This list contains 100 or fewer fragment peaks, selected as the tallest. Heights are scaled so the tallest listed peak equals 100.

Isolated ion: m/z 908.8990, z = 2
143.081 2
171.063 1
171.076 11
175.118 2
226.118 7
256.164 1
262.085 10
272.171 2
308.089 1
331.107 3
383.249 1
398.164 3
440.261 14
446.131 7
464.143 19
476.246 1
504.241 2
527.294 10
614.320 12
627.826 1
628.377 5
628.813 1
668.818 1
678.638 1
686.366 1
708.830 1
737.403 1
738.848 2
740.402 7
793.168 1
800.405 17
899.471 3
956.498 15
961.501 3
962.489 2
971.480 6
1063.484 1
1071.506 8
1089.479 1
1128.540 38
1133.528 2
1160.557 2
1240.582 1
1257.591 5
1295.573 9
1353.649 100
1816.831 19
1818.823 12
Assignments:
ion	m/z
y1 +R	175.118
y2 +P	272.171
y4 +PA	440.261
y5 +S	527.294
y6 +S	614.320
y7 +W	800.405
y8 +V	899.471
y9 +G	956.498
y10 +N(deam)	1071.506
y11 +G	1128.540
y12^2 +Q	628.813
y13 +P	1353.649
b2 +C(cam)T	262.085
b4 +SD	464.143
y13-17^2	668.818
b3-18	331.107
b4-18	446.131
internal-PQ	226.118
internal-DPQG	398.164
Leading candidate: C(cam)TSDPQGN(deam)GVWSSPAPR
Conf.: 0.99
Molecular formula: C75H113N23O28S; Theoretical neutral mass: 1815.7846 Da; Precursor error: -0.6 ppm; Intensity explained: 72%; Backbone bonds with an ion: 13 of 16; Protein: Complement receptor type 1 (CR1, P17927); Organism: Homo sapiens; Precursor neutral mass: 1815.783 Da; Residues whose order the peaks leave open: C1-T2, S3-D4, P14-A15

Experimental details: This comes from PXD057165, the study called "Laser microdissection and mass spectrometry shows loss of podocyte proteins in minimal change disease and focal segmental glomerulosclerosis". This sample is of Homo sapiens origin. Sample details: material: kidney glomeruli (laser-microdissected, FFPE biopsy); clinical group: control (time zero kidney transplant). The peptides result from digestion with trypsin. MS used: Q Exactive.